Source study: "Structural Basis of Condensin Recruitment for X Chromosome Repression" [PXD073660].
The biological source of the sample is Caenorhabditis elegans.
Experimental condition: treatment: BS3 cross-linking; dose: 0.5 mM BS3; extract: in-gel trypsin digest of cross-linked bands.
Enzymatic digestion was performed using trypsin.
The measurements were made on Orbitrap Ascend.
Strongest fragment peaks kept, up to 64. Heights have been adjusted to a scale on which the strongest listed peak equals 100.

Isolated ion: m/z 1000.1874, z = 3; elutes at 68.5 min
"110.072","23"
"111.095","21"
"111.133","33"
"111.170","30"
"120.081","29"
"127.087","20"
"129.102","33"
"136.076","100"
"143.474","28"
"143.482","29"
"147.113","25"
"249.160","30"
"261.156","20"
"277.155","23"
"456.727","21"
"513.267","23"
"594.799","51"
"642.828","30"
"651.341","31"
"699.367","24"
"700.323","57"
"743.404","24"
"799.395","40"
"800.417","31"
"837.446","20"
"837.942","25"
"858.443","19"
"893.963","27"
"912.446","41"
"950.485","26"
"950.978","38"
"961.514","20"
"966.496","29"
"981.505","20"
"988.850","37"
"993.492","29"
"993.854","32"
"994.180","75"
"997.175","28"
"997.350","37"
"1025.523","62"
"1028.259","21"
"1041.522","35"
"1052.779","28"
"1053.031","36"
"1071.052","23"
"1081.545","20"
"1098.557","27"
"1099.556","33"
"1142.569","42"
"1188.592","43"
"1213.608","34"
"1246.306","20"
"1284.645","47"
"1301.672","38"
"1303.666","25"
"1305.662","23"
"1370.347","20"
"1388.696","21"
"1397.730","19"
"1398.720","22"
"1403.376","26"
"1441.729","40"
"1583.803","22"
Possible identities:
- DRPSVEEVIYLLAATELVHVDSDK(cm)NK (0.30)
Marked peaks:
y1+	147.113
y2+	261.156
y9+	1099.556
b8+	912.446
b8++	456.727
b9+	1025.523
b9++	513.267
b10+	1188.592
b10++	594.799
b11+	1301.672
b11++	651.341
b13++	743.404
b16++	893.963
y1-H2O+	129.102
y9-H2O+	1081.545
y21-H2O++	1213.608
b11-NH3+	1284.645
b11-NH3++	642.828
b12-NH3+	1397.730
b12-NH3++	699.367
p-H2O+++	994.180
internal IY-CO	249.160
internal IY	277.155
imm(H)	110.072
imm(Y)	136.076